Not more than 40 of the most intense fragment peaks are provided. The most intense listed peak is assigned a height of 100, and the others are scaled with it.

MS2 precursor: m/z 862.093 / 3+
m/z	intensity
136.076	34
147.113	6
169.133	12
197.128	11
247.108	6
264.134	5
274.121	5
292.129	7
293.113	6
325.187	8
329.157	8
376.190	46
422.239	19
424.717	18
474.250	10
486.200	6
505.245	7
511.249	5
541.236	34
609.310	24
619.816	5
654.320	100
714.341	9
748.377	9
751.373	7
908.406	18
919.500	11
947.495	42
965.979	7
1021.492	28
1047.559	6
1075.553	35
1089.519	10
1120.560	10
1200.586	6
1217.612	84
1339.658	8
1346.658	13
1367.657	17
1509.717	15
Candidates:
  (+43.01)-ERPDLPPVQYEPVLC(+57.02)SRPTC(+57.02)K | 99%
Modifications: carbamylation on the N-terminus, carbamidomethylation on C15 and carbamidomethylation on C20 | Calculated mass: 2583.2574 Da | Matched intensity: 97% | Backbone bonds with an ion: 15 of 20 | Protein match: Protein transport protein Sec23B (SEC23B, Q15437) | Location: 47-67 | Protein's organism: Homo sapiens
Assignments: imm Y 136.076 | y1 147.113 | internal PV-CO 169.133 | internal PV 197.128 | internal QY-CO 264.134 | internal LC(+57.02) 274.121 | internal QY 292.129 | internal YE 293.113 | internal PVQ 325.187 | b2 329.157 | b6 2+ 376.190 | internal PPVQ 422.239 | b7 2+ 424.717 | b8 2+ 474.250 | y4 505.245 | y8 2+ 511.249 | b4 541.236 | y10 2+ 609.310 | b10 2+ 619.816 | b5 654.320 | internal PPVQYE 714.341 | y6 748.377 | b6 751.373 | y7 908.406 | a8 919.500 | b8 947.495 | y16 2+ 965.979 | y8 1021.492 | a9 1047.559 | b9 1075.553 | y9 1120.560 | y10-NH3 1200.586 | y10 1217.612 | a11 1339.658 | y11 1346.658 | b11 1367.657 | y12 1509.717

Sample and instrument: The sample was obtained from Homo sapiens. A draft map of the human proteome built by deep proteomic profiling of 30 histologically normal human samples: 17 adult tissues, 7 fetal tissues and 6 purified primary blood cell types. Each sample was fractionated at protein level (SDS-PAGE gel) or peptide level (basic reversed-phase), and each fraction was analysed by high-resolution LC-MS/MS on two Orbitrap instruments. Sample conditions: clinical group: histologically normal; time: adult; material: CD4+ T cells; extract: basic reversed-phase peptide fractionation; method: basic reversed-phase fractionation, LTQ Orbitrap Elite; fraction: 07. Protease used: trypsin. Ion dissociation was performed by HCD.